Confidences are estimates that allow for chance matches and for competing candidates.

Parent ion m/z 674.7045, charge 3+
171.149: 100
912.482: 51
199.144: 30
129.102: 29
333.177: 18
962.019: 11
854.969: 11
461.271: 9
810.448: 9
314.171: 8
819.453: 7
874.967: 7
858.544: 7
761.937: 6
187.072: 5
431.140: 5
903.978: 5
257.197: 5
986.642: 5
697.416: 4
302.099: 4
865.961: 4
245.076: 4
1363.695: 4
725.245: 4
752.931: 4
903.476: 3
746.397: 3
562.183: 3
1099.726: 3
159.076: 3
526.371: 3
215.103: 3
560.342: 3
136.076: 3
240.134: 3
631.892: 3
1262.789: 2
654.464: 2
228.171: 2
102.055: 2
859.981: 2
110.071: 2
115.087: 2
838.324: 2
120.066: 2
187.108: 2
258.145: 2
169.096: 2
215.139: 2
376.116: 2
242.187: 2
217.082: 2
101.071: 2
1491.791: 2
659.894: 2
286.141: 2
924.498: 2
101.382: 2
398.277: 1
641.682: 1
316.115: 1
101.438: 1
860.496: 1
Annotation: y3 +KEG (333.177), y4 +K (461.271), y5 +V (560.342), y8 +GKL (858.544), y9 +K (986.642), y10 +L (1099.726), y11 +Y (1262.789), y11++ (631.892), y12++ +M (697.416), y13++ +E (761.937), y14++ +D (819.453), y15++ +A (854.969), y16++ +D (912.482), y17++ +V (962.019), y17+++ (641.682), b2 +VV (199.144), b3 +D (314.171), y2-H2O (187.072), y13-H2O++ (752.931), y14-H2O++ (810.448), y16-H2O++ (903.476), y16-NH3++ (903.978), a2 (171.149), internal-VD-CO (187.108), internal-VD (215.103), internal-DE-CO (217.082), internal-VK (228.171), internal-KE-H2O (240.134), internal-LK (242.187), internal-DE (245.076), internal-KK (257.197), internal-KE (258.145), internal-VDA (286.141), internal-DAD (302.099), internal-ADE (316.115), internal-DEM (376.116), internal-GKLV (398.277), internal-DADE (431.140), Imm-E (102.055), Imm-Y (136.076)
Plausible peptides:
  VVDADEMYLKGKLVKKEG, very high
Calculated monoisotopic mass: 2021.0867 Da
Precursor error: +2.4 ppm
Matched intensity: 80%
Bonds covered: 13 of 17
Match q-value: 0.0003
Neutral mass: 2021.092 Da

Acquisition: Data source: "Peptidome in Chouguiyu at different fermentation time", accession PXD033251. The specimen is from Siniperca chuatsi. Fish homogenised in 0.01 M HCl, ethanol precipitation of protein, desalting, lyophilisation, Oasis HLB and MCX cleanup; Easy-nLC 1200 C18 90 min gradient, Q Exactive HF-X positive mode, m/z 350-1500, data-dependent top-20 MS/MS. The sample: material: fermented fish (Chouguiyu); treatment: spontaneous fermentation; time: 8 days fermentation; extract: peptide extract (0.01 M HCl, ethanol deproteinised). Which protease was used? None; the peptides were measured undigested. Fragmentation mode: HCD.